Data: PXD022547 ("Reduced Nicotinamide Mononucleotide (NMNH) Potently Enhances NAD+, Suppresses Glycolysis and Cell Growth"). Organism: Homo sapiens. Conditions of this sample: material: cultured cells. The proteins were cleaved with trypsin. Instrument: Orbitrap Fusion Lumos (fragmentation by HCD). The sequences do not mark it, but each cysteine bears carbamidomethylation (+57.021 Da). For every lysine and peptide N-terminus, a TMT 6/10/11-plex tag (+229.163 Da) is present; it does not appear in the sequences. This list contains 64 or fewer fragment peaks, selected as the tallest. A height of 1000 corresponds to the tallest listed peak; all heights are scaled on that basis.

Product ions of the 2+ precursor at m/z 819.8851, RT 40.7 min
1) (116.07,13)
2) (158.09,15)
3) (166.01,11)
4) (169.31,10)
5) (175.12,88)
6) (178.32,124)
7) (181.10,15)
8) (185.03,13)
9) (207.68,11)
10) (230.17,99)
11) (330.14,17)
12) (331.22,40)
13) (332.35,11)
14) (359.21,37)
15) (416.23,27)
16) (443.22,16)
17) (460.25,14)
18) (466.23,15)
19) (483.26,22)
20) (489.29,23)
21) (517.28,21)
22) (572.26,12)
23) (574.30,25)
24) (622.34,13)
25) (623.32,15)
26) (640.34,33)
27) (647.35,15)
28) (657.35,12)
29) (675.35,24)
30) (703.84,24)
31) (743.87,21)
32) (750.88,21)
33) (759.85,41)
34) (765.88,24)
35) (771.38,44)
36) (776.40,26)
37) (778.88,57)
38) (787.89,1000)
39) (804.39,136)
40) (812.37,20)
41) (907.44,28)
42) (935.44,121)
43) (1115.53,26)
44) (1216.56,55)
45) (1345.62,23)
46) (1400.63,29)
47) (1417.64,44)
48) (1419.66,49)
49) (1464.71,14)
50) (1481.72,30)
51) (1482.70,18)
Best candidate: EGTGTEMPM(ox)IGDR
Match confidence: strong
Chemical formula: C63[13C]4H112N17[15N]O25S2 | Precursor mass error: -2.2 ppm | Explained intensity: 73% | Taxon: Homo sapiens
Peak assignments:
| m/z | ion |
|---|---|
| 158.09 | y1-NH3 |
| 175.12 | y1 |
| 230.17 | tag ion |
| 330.14 | y3-NH3 |
| 331.22 | a1 |
| 359.21 | b1 |
| 416.23 | b2 |
| 443.22 | y4-NH3 |
| 460.25 | y4 |
| 489.29 | a3 |
| 517.28 | b3 |
| 574.30 | b4 |
| 640.34 | y6-CH4SO |
| 657.35 | b5-H2O |
| 675.35 | b5 |
| 771.38 | y7-CH4SO |
| 776.40 | a6 |
| 787.89 | parent-CH4SO++ |
| 804.39 | b6 |
| 907.44 | a7 |
| 935.44 | b7 |
| 1115.53 | b9-CH4SO |
| 1216.56 | y12-CH4SO |